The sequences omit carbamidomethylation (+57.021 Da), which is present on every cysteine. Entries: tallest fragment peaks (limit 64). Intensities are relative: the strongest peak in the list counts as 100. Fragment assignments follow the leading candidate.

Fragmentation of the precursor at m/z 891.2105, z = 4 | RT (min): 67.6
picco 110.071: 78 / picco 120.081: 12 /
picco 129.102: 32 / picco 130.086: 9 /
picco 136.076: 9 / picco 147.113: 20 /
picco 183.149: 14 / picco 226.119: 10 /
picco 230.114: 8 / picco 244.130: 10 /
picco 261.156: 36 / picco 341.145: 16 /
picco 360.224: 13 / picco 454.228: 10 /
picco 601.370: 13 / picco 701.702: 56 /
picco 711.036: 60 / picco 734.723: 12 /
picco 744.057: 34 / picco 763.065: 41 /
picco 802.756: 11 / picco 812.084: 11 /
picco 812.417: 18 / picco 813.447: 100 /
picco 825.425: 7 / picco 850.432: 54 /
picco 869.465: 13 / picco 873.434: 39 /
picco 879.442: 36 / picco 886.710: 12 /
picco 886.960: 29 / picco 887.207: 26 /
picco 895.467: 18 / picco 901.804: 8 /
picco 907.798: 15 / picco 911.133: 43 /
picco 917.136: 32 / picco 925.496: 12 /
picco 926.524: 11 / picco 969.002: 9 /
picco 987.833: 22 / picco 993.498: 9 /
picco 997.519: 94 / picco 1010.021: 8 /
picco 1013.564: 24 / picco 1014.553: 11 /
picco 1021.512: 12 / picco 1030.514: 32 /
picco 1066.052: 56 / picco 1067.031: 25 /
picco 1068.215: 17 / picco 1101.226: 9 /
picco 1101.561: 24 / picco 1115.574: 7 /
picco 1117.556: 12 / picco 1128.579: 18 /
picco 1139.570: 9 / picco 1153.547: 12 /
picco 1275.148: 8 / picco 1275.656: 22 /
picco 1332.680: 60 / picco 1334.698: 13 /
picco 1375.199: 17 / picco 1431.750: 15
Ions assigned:
y1 +K 147.11
y2 +N 261.16
y3 +V 360.22
y5 +QL 601.37
y7 +PD 813.45
y8 +L 926.52
y9 +S 1013.56
y10 +D 1128.58
y11 +F 1275.66
y12 +G 1332.68
y13 +V 1431.75
b9 895.47
b11 +EE 1153.55
b15++ 825.43
b17++ +SL 925.50
b18++ +S 969.00
b19++ +G 997.52
b20++ +H 1066.05
b20+++ 711.04
b21++ +V 1115.57
b21+++ 744.06
b22+++ +G 763.07
b23+++ +F 812.08
b24++ +D 1275.15
b24+++ 850.43
b25+++ +S 879.44
b26++ +L 1375.20
b26+++ 917.14
b28+++ +PD 987.83
b29+++ +Q 1030.51
b30+++ +L 1068.22
b31+++ +V 1101.23
y1-H2O 129.10
y1-NH3 130.09
y2-NH3 244.13
parent-H2O++++ 886.71
parent-NH3++++ 886.96
internal PDQ 341.15
internal LPDQ 454.23
H immonium 110.07
F immonium 120.08
b23+++ isotope 812.42
parent-NH3++++ isotope 887.21
b31+++ isotope 1101.56
Match: (carb)-AVAVGRPSNEELRNLSLSGHVGFDSLPDQLVNK
Posterior probability: 45%

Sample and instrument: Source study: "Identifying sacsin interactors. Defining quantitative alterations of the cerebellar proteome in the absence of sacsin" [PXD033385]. Species listed for the study: Homo sapiens and Mus musculus. Experimental condition: strain: C57BL/6; material: cerebellum; genotype: wild type; extract: whole tissue lysate (8 M urea); method: Orbitrap Exploris 480. The protease used was trypsin. The method of fragmentation was HCD.